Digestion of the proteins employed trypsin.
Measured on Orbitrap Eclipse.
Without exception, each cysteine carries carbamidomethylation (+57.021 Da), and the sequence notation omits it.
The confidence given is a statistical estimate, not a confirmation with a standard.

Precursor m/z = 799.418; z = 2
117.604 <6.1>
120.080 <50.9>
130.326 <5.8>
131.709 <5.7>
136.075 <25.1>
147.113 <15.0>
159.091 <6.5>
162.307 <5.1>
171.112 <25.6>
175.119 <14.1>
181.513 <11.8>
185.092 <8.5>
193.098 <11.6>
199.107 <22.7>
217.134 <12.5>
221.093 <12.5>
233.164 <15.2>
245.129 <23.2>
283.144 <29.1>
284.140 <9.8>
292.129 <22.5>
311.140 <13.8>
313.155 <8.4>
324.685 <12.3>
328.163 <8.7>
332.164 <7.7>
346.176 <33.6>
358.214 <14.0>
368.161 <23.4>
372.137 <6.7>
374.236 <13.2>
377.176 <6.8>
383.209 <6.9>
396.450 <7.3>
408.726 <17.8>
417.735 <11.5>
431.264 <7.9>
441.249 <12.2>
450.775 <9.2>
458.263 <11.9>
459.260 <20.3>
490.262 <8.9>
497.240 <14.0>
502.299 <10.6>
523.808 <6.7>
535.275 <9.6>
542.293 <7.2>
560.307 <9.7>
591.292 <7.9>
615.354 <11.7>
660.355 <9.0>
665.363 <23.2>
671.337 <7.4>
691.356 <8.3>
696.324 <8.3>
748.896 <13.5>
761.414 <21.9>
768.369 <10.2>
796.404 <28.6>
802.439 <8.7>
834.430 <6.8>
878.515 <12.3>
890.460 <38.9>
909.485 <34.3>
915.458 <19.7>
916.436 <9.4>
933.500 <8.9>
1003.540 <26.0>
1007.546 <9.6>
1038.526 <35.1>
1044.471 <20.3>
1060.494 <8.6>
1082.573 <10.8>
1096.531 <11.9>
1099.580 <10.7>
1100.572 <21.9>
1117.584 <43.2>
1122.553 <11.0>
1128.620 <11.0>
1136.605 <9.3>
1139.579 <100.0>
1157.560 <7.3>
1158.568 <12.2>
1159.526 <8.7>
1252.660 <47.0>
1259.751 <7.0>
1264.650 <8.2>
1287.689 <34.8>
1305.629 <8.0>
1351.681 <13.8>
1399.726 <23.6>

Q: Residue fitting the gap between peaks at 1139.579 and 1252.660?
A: A residue mass of 113.084, that of leucine or isoleucine (L/I), matches the observed gap of 113.081.

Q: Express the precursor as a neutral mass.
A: Neutral mass: 1596.821 Da; formula: (m/z − 1.00728) × 2.

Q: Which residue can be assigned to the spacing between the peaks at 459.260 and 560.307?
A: Observed difference: 101.047. Matching residue: threonine (T). Residue mass: 101.048.

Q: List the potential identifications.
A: TPFLTELMYQNLK (0.99)

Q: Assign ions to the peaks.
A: 1139.579 (y9); 120.080 (immonium F); 1252.660 (y10); 1038.526 (y8); 909.485 (y7); 346.176 (b3); 796.404 (y6); 171.112 (a2); 136.075 (immonium Y); 1399.726 (y11); 665.363 (y5); 245.129 (int. PF); 199.107 (b2); 292.129 (int. YQ); 459.260 (b4); 915.458 (b8-H2O); 147.113 (y1); 358.214 (int. PFL); 748.896 (y12²⁺); 374.236 (y3); 217.134 (int. PF-CO); 441.249 (b4-H2O); 1096.531 (b9); 1122.553 (y9-NH3); 502.299 (y4); 560.307 (b5); 328.163 (b3-H2O); 802.439 (b7); 691.356 (y11-H2O²⁺); 431.264 (a4); 671.337 (b6-H2O); 542.293 (b5-H2O)

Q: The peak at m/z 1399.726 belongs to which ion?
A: It is y11 at m/z 1399.726: the last 11 residues (FLTELMYQNLK), charge 1+.